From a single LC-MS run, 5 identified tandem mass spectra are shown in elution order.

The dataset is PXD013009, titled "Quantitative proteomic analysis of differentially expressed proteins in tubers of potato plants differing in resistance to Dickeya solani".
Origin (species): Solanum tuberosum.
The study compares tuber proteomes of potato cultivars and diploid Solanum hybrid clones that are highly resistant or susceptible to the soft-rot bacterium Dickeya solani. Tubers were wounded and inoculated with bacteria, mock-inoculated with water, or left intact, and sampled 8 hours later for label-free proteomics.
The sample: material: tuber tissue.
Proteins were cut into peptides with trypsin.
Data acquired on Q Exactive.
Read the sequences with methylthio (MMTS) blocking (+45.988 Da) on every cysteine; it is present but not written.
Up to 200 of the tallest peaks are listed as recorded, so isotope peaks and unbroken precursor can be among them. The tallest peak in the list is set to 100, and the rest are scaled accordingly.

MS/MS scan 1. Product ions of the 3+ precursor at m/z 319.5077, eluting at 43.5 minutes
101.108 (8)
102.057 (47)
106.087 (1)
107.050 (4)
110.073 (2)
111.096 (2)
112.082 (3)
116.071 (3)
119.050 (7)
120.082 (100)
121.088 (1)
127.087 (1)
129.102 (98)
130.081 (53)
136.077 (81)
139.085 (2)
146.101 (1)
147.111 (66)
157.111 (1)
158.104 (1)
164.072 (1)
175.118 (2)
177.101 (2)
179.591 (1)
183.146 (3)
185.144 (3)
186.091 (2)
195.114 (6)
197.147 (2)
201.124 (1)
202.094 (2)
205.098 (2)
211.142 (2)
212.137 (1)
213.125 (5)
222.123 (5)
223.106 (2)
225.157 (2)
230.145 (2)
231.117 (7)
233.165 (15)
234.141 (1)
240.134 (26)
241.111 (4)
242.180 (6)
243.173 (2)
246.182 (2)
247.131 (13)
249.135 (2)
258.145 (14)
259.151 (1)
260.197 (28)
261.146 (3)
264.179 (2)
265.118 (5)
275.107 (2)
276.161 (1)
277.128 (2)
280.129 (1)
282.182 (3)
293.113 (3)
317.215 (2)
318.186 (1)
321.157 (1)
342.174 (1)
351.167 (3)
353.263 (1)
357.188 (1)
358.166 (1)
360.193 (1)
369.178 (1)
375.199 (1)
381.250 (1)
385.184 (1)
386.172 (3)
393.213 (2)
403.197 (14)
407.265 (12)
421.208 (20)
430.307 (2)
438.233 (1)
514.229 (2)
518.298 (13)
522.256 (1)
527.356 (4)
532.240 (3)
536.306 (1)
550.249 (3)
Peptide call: KEYEFLK
Chance of being right: 95%
Mods: none
Precursor error: -0.2 ppm
Explained intensity: 66%
Neutral mass: 955.501 Da
Fragment assignments: 101.108 [a1], 120.082 [F immonium], 129.102 [y1-H2O], 136.077 [Y immonium], 147.111 [y1], 240.134 [b2-H2O], 243.173 [y2-NH3], 258.145 [b2], 259.151 [b2 isotope], 260.197 [y2], 265.118 [int EY-CO], 293.113 [int EY], 393.213 [a3], 403.197 [b3-H2O], 407.265 [y3], 421.208 [b3], 518.298 [y4-H2O], 522.256 [a4], 532.240 [b4-H2O], 536.306 [y4], 550.249 [b4]

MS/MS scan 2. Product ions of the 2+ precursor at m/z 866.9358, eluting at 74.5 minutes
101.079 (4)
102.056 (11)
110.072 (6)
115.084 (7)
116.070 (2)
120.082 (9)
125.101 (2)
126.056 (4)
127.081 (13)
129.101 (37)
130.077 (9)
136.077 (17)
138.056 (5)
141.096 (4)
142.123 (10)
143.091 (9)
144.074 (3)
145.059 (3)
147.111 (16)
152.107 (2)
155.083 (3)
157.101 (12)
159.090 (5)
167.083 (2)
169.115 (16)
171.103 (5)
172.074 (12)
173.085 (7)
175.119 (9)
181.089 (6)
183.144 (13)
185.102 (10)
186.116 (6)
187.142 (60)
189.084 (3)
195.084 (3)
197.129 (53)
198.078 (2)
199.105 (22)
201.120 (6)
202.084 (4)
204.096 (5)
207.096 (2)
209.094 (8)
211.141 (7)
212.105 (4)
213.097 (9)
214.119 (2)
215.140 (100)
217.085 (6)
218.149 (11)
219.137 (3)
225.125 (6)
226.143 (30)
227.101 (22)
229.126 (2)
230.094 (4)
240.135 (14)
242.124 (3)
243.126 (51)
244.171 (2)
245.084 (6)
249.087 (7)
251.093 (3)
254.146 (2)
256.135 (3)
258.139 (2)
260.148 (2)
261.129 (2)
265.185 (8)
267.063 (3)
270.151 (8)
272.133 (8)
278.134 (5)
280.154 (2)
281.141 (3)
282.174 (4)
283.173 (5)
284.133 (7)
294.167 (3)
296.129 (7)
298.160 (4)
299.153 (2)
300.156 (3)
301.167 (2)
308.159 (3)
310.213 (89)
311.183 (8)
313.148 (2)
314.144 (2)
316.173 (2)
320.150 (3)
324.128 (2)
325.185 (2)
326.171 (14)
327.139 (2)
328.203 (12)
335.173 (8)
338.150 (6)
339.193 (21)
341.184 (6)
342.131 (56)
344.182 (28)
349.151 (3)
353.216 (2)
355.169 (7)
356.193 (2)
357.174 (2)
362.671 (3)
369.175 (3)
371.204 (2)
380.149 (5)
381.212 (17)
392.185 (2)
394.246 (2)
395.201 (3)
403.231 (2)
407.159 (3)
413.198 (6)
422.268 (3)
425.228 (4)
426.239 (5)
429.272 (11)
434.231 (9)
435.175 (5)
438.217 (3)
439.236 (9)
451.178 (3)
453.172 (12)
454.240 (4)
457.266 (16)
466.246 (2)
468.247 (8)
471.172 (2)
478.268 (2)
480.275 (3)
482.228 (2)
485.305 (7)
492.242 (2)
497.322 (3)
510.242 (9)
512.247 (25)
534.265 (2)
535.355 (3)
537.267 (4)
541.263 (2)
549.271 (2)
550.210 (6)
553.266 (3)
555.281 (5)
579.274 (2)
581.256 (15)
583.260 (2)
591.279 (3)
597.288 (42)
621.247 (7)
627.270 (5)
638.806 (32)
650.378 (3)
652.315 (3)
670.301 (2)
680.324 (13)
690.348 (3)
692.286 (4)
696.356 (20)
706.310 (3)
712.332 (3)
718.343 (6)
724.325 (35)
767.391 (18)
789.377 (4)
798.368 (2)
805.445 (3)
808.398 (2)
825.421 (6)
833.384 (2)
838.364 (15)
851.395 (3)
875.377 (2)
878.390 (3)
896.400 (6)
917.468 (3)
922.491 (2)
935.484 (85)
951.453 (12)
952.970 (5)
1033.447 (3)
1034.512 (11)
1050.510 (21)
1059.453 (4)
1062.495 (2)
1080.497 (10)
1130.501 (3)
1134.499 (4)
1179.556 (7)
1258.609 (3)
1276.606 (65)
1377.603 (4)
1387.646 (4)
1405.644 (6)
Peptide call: ITIEPEDPAAVSEYAK
Chance of being right: 99%
Mods: none
Precursor error: +0.2 ppm
Explained intensity: 50%
Neutral mass: 1731.857 Da
Fragment assignments: 102.056 [E immonium], 129.101 [y1-H2O], 136.077 [Y immonium], 147.111 [y1], 187.142 [a2], 197.129 [b2-H2O], 201.120 [y2-NH3], 209.094 [int EP-H2O], 215.140 [b2], 218.149 [y2], 227.101 [int EP], 240.135 [int PAA], 310.213 [b3-H2O], 326.171 [int TIE-H2O], 342.131 [int PED], 344.182 [int TIE], 381.212 [y3], 429.272 [a4], 457.266 [b4], 468.247 [y9^2], 471.172 [int EPED], 492.242 [y4-H2O], 555.281 [int PAAVSE], 579.274 [y5-H2O], 581.256 [int PEDPAA], 597.288 [y5], 638.806 [y12^2], 696.356 [y6], 767.391 [y7], 917.468 [y9-H2O], 935.484 [y9], 1050.510 [y10], 1179.556 [y11], 1258.609 [y12-H2O], 1276.606 [y12], 1387.646 [y13-H2O], 1405.644 [y13]

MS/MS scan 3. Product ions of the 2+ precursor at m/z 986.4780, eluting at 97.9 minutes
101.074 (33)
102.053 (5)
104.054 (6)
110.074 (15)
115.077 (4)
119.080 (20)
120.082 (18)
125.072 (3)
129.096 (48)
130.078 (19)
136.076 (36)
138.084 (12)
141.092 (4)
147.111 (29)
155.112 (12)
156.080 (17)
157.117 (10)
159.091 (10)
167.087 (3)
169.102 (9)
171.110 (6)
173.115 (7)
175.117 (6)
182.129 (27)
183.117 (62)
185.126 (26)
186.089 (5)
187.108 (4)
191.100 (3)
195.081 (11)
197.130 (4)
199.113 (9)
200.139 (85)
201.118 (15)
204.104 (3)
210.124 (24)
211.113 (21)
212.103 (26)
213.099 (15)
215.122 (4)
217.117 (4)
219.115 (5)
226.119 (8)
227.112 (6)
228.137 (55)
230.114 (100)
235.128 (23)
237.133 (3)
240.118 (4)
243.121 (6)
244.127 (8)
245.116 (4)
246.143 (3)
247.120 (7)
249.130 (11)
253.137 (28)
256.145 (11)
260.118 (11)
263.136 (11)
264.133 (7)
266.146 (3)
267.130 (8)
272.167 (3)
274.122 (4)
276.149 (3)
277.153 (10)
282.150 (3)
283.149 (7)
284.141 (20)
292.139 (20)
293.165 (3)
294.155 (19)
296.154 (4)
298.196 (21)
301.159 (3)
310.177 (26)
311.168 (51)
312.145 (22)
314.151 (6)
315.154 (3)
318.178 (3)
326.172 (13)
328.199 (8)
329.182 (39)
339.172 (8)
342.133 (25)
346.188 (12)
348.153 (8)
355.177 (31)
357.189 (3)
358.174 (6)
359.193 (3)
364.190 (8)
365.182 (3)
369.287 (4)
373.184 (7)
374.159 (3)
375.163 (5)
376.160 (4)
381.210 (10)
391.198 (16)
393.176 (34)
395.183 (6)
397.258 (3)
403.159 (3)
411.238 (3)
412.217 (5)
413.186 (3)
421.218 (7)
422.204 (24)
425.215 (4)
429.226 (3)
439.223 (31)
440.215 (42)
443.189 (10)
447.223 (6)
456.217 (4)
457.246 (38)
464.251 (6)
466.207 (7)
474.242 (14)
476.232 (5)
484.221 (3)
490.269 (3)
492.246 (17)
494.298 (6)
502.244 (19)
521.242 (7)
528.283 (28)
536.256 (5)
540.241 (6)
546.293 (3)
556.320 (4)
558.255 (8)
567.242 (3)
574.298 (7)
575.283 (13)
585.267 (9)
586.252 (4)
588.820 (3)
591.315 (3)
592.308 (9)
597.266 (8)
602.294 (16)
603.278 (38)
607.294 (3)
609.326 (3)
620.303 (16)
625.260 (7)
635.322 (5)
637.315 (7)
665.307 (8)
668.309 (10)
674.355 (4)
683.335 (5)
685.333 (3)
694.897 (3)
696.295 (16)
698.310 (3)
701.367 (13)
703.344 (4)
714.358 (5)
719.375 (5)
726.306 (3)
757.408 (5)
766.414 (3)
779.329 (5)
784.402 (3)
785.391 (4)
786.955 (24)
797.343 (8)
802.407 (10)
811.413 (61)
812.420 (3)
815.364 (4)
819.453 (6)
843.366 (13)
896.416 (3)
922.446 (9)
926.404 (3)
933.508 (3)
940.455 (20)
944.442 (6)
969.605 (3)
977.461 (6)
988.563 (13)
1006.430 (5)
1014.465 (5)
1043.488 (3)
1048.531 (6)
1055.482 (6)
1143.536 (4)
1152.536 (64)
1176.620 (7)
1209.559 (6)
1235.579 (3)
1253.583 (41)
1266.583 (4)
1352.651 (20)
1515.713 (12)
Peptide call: QVTQYVTPDEPWAFYK
Chance of being right: 99%
Mods: none
Precursor error: +0.0 ppm
Explained intensity: 46%
Neutral mass: 1970.941 Da
Fragment assignments: 120.082 [F immonium], 136.076 [Y immonium], 147.111 [y1], 159.091 [W immonium], 200.139 [a2], 210.124 [b2-H2O], 212.103 [int TQ-H2O], 219.115 [int AF], 228.137 [b2], 230.114 [int TQ], 256.145 [int PW-CO], 263.136 [int YV], 284.141 [int PW], 310.177 [y2], 311.168 [b3-H2O], 329.182 [b3], 355.177 [int PWA], 391.198 [int QYV], 393.176 [int TQY], 440.215 [b4-NH3], 484.221 [int EPWA], 492.246 [int VTQY], 502.244 [int PWAF], 528.283 [y4], 592.308 [a5], 602.294 [b5-H2O], 603.278 [b5-NH3], 620.303 [b5], 625.260 [int PDEPW], 665.307 [int PWAFY], 668.309 [y11-NH3^2], 696.295 [int PDEPWA], 701.367 [b6-H2O], 714.358 [y5], 719.375 [b6], 802.407 [b7-H2O], 811.413 [y6], 812.420 [y6 isotope], 922.446 [y15^2], 940.455 [y7], 1055.482 [y8], 1143.536 [b10-H2O], 1152.536 [y9], 1235.579 [y10-H2O], 1253.583 [y10], 1352.651 [y11], 1515.713 [b13]

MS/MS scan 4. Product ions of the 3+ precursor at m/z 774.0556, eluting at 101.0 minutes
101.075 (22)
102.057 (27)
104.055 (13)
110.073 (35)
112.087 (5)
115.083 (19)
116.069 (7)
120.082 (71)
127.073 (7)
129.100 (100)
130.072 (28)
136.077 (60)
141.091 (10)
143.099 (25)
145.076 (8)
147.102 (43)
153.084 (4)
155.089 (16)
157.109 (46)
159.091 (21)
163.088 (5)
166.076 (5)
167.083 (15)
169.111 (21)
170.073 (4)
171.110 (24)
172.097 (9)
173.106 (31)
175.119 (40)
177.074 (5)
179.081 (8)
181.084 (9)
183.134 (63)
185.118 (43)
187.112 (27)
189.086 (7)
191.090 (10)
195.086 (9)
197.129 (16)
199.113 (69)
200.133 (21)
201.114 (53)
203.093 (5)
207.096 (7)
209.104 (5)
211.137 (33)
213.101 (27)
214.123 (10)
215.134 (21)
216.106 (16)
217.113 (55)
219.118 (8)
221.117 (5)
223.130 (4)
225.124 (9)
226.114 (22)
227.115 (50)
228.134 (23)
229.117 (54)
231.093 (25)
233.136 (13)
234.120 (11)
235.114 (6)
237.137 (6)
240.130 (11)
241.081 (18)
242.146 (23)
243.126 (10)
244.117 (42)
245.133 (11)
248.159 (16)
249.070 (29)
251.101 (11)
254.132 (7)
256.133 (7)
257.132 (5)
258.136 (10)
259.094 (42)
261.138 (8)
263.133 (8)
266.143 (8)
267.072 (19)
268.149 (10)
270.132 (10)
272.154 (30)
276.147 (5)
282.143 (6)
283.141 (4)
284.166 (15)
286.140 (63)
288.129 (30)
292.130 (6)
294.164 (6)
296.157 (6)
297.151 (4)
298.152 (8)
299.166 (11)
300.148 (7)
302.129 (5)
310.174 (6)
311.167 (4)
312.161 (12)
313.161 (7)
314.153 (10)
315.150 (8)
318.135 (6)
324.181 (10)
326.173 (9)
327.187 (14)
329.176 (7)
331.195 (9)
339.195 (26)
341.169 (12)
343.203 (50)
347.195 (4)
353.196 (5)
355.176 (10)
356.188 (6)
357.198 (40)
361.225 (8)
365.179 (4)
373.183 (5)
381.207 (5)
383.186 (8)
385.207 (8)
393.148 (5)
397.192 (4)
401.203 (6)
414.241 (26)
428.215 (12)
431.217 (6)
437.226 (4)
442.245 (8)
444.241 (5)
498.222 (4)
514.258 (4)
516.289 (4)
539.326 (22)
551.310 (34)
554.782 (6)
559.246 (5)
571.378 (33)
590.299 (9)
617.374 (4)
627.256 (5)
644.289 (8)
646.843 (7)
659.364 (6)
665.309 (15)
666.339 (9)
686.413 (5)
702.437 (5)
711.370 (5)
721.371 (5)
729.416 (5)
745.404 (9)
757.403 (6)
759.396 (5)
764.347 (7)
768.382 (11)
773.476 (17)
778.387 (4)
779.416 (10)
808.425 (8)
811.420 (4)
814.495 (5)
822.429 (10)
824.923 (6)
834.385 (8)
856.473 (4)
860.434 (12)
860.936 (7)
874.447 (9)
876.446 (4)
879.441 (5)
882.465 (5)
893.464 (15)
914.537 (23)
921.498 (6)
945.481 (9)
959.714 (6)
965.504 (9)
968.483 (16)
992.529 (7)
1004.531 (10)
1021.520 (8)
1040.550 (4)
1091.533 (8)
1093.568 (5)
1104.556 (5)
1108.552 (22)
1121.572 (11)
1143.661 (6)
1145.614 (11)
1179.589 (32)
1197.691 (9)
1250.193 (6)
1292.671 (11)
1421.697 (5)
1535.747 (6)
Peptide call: IDGVSEALNEIASQNLDHAPAR
Chance of being right: 99%
Mods: none
Precursor error: -0.2 ppm
Explained intensity: 21%
Neutral mass: 2319.145 Da
Fragment assignments: 102.057 [E immonium], 110.073 [H immonium], 112.087 [R-NH3 immonium], 157.109 [y1-H2O], 175.119 [y1], 199.113 [y4-NH3^2], 229.117 [b2], 286.140 [b3], 381.207 [y7-H2O^2], 385.207 [b4], 401.203 [int SEAL], 414.241 [y4], 428.215 [int EALN], 551.310 [y5], 554.782 [y10^2], 590.299 [y11^2], 646.843 [y12^2], 666.339 [y6], 711.370 [y13^2], 768.382 [y14^2], 779.416 [y7], 824.923 [y15^2], 893.464 [y8], 968.483 [y18^2], 1021.520 [y9], 1091.533 [y10-NH3], 1108.552 [y10], 1179.589 [y11], 1292.671 [y12], 1535.747 [y14]

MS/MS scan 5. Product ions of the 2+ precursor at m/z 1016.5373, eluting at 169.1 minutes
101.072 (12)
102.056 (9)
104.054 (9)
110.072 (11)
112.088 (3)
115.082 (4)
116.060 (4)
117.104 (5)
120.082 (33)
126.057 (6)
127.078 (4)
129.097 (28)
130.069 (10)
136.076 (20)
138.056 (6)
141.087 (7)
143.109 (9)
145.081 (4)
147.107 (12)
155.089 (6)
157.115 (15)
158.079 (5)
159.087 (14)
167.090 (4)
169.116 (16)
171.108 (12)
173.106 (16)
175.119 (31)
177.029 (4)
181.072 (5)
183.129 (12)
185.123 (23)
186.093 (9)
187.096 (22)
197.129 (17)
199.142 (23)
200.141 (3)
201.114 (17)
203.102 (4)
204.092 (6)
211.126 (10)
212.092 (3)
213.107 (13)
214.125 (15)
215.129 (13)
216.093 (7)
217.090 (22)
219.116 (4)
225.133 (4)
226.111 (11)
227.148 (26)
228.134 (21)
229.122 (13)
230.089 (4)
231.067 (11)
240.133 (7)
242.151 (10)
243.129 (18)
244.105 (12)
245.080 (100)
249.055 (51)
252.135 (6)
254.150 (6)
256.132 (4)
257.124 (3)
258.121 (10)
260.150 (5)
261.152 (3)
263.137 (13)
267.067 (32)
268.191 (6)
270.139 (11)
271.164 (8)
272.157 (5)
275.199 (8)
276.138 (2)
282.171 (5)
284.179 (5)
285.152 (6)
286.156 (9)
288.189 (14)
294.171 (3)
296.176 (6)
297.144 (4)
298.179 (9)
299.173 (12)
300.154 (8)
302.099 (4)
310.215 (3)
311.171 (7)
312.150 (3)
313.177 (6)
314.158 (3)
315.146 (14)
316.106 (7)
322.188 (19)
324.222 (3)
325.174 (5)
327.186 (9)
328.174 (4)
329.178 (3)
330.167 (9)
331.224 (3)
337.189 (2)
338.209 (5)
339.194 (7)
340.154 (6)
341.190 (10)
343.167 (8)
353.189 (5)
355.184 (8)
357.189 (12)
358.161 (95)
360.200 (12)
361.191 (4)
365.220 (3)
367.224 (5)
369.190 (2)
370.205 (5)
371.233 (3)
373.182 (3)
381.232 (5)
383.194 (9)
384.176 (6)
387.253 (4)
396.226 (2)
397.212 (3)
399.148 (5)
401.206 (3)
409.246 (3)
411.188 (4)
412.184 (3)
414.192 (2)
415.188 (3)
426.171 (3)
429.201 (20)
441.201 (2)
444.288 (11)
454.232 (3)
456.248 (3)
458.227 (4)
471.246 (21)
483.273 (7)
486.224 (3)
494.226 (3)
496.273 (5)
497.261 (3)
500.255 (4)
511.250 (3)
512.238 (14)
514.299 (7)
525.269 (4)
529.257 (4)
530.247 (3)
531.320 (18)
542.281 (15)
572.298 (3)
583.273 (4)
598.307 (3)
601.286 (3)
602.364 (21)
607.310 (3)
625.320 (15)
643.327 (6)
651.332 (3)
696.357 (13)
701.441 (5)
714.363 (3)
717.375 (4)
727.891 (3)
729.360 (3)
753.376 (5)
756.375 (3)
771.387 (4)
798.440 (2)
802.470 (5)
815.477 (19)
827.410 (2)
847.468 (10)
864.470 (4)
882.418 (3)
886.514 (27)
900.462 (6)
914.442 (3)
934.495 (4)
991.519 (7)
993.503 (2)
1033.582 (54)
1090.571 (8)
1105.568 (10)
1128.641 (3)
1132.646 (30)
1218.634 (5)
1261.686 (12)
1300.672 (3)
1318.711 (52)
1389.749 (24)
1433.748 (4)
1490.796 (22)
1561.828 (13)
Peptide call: DELLATAGEVFANVASGVLR
Chance of being right: 99%
Mods: none
Precursor error: -1.8 ppm
Explained intensity: 35%
Neutral mass: 2031.060 Da
Fragment assignments: 102.056 [E immonium], 112.088 [R-NH3 immonium], 120.082 [F immonium], 175.119 [y1], 245.080 [b2], 330.167 [a3], 340.154 [b3-H2O], 358.161 [b3], 444.288 [y4], 471.246 [b4], 514.299 [y5-NH3], 531.320 [y5], 542.281 [b5], 602.364 [y6], 625.320 [b6-H2O], 643.327 [b6], 696.357 [b7-H2O], 701.441 [y7], 714.363 [b7], 753.376 [b8-H2O], 771.387 [b8], 798.440 [y8-NH3], 815.477 [y8], 882.418 [b9-H2O], 886.514 [y9], 1033.582 [y10], 1132.646 [y11], 1261.686 [y12], 1318.711 [y13], 1389.749 [y14], 1490.796 [y15], 1561.828 [y16]